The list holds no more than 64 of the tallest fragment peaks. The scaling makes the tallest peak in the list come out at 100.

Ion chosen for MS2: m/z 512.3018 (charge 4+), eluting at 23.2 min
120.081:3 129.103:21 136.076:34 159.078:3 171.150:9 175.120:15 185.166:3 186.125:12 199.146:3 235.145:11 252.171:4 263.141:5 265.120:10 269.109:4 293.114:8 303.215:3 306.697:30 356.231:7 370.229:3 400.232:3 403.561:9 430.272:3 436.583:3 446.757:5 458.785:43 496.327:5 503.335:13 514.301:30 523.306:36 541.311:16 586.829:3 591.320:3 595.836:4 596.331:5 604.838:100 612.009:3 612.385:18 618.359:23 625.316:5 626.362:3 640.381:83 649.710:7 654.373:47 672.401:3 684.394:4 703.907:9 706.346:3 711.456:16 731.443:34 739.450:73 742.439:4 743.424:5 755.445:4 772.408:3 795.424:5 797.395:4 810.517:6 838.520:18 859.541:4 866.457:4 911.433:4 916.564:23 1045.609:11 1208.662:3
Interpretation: VIRDGVVVYEGKLDSLKR - secure
Modifications: none
Molecular formula: C91H156N26O27
Monoisotopic mass: 2045.1633 Da
Precursor mass error: +7.2 ppm
From protein: Translation initiation factor IF-2 (infB, A0A1M6B4N7)
Position in protein: 791-808
Observed mass: 2045.178 Da
Ions assigned: 175.120 y1, 303.215 y2, 503.335 y4, 252.171 y4^2+, 618.359 y5, 731.443 y6, 859.541 y7, 430.272 y7^2+, 916.564 y8, 458.785 y8^2+, 1045.609 y9, 523.306 y9^2+, 1208.662 y10, 604.838 y10^2+, 403.561 y10^3+, 654.373 y11^2+, 436.583 y11^3+, 703.907 y12^2+, 612.009 y16^3+, 649.710 y17^3+, 541.311 b5, 640.381 b6, 739.450 b7, 370.229 b7^2+, 838.520 b8, 514.301 y9-H2O^2+, 595.836 y10-H2O^2+, 596.331 y10-NH3^2+, 185.166 a2, 612.385 a6, 711.456 a7, 171.150 int VV-CO, 186.125 int GK, 199.146 int VV, 235.145 int VY-CO, 263.141 int VY, 265.120 int YE-CO, 293.114 int YE, 136.076 immonium Y

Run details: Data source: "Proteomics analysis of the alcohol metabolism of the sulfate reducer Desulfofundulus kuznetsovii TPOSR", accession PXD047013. Source species: Desulfofundulus sp. TPOSR. Sample details: strain: TPOSR (DSM 110707); genome: GCF_011393055.1; material: cells; treatment: lactate (20 mM) as electron donor; time: mid-exponential phase. Proteins were subjected to digestion with trypsin. The instrument in this experiment was Orbitrap Exploris 480; ions were fragmented by HCD.